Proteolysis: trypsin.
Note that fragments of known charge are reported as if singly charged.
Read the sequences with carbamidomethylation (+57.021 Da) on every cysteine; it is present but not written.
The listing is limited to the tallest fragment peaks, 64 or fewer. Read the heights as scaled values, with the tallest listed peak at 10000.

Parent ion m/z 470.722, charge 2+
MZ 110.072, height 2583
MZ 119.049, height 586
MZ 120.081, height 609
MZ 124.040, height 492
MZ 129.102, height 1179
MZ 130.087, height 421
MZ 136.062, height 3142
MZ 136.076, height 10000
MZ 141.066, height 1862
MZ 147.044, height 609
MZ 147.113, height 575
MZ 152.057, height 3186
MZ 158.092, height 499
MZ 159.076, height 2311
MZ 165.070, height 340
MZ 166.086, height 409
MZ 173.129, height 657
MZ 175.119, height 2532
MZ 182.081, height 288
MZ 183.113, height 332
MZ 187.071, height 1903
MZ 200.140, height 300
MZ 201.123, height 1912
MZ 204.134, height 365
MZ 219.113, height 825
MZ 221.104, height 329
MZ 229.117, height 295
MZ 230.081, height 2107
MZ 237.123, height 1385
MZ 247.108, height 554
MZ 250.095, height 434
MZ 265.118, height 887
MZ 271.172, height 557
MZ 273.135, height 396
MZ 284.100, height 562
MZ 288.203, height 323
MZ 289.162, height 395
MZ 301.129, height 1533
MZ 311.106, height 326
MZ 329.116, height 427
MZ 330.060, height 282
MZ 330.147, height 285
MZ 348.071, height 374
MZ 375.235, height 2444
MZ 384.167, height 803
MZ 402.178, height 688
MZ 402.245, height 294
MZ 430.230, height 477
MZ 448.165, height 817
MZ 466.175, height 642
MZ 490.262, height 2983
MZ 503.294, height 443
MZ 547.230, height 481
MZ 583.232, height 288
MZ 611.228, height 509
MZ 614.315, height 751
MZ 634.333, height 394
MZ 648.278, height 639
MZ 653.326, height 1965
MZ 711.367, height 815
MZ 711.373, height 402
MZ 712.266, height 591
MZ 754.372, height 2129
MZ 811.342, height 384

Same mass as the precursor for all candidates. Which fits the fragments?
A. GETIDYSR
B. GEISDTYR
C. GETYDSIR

(C)
Looking at matched b and y ions, we get 4 for A, 3 for B and 7 for C.

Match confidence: very high, 99%
Peak labels: imm Y at 136.076, y1-NH3 at 158.092, a2 at 159.076, internal SI-CO at 173.129, y1 at 175.119, internal SI-H2O at 183.113, b2 at 187.071, internal SI at 201.123, y4-NH3++ at 237.123, internal TY-H2O at 247.108, internal TY at 265.118, y2 at 288.203, y3 at 375.235, y4 at 490.262, y5 at 653.326, y6 at 754.372